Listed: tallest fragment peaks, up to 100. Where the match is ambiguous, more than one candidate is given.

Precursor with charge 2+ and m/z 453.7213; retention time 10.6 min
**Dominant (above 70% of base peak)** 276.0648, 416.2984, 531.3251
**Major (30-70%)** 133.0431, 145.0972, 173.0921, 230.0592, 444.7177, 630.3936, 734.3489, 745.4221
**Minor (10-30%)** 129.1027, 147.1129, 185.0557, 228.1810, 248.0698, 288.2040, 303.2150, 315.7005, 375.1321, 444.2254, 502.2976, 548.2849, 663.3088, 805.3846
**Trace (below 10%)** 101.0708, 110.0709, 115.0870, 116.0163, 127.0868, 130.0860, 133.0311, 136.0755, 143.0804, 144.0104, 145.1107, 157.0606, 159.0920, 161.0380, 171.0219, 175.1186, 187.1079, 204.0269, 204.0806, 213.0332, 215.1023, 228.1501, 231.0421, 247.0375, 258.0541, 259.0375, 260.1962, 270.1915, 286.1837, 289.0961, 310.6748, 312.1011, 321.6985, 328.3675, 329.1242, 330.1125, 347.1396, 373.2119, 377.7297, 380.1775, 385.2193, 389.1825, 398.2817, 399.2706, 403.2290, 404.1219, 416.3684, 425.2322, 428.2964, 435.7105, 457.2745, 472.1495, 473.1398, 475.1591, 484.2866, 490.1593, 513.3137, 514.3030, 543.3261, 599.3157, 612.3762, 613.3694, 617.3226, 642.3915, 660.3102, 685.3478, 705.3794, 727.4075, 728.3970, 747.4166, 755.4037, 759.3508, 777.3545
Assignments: 147.11 (y1 +K); 260.20 (y2 +I); 548.28 (y5 +C(+57.02)GA); 663.31 (y6 +D); 734.35 (y7 +A); 805.38 (y8 +A); 173.09 (b2 +TA); 129.10 (y1-H2O); 130.09 (y1-NH3); 145.10 (a2); 444.72 (prec-H2O^2); 289.10 (int. C(+57.02)GA); 404.12 (int. ADC(+57.02)G); 133.04 (imm. C(cam))
Best candidate: TAADC(+57.02)GAIK
Confidence: very high
Calculated mass: 905.4277 Da
Mass error: +0.4 ppm
Share of listed intensity explained: 28%
Backbone bonds with an ion: 6 of 8
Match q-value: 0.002
Protein: Prosaposin (PSAP, F6YQM5)
Protein positions: 38-46
Measured neutral mass: 905.428 Da
Likely interfering peptide: C(+57.02)DVDIRK, charge 2, m/z 453.23; its peaks: 276.06 (b2); 303.22 (y2); 375.13 (b3); 416.30 (y3); 490.16 (b4); 531.33 (y4); 630.39 (y5); 745.42 (y6)

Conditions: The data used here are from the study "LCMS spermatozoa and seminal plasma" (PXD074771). Biological source: Equus caballus. Enzyme used for proteolysis: trypsin. Spectra were acquired by HCD fragmentation; the instrument was Q Exactive HF.